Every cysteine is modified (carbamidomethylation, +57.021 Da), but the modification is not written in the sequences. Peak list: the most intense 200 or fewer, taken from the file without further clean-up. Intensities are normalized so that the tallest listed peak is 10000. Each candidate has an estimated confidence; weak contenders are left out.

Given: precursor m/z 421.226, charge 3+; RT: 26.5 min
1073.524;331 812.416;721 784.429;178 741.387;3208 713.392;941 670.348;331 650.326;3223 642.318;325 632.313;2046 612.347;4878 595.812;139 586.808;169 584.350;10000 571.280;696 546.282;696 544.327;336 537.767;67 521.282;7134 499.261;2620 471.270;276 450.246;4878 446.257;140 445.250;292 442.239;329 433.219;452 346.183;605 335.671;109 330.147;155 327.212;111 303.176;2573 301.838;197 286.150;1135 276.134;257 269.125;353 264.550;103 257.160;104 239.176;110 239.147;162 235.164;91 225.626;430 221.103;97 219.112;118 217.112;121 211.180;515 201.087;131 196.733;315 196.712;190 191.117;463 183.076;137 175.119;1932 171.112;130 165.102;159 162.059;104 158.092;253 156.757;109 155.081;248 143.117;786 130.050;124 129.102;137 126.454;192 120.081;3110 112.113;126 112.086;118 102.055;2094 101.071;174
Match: AVRDGLEAFQR, probability 99%
Molecular formula: C54H88N18O17
Theoretical neutral mass: 1260.6575 Da
Backbone bonds with an ion: 10 of 10
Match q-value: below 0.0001
Protein: Aminopeptidase (SMACR_00380, A0A8S8ZP02)
Organism: Sordaria macrospora
Measured neutral mass: 1260.656 Da
Order not fixed by the main ion series: none
Ion assignments: {"175.119": "y1", "303.176": "y2", "450.246": "y3", "225.626": "y3^2+", "521.282": "y4", "650.326": "y5", "546.282": "y9^2+", "595.812": "y10^2+", "171.112": "b2", "327.212": "b3", "442.239": "b4", "499.261": "b5", "612.347": "b6", "741.387": "b7", "812.416": "b8", "158.092": "y1-17", "286.150": "y2-17", "433.219": "y3-17", "217.112": "y3-17^2+", "632.313": "y5-18", "537.767": "y9-17^2+", "586.808": "y10-18^2+", "143.117": "a2", "584.350": "a6", "713.392": "a7", "784.429": "a8", "183.076": "EA-18 internal", "191.117": "AF-28 internal", "201.087": "EA internal", "219.112": "AF internal", "276.134": "FQ internal", "101.071": "Imm-Q", "102.055": "Imm-E", "112.086": "Imm-R-17", "120.081": "Imm-F"}

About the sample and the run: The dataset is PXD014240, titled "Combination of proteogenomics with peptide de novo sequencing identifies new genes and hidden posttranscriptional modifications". Source species: Sordaria macrospora. The digest was prepared with trypsin.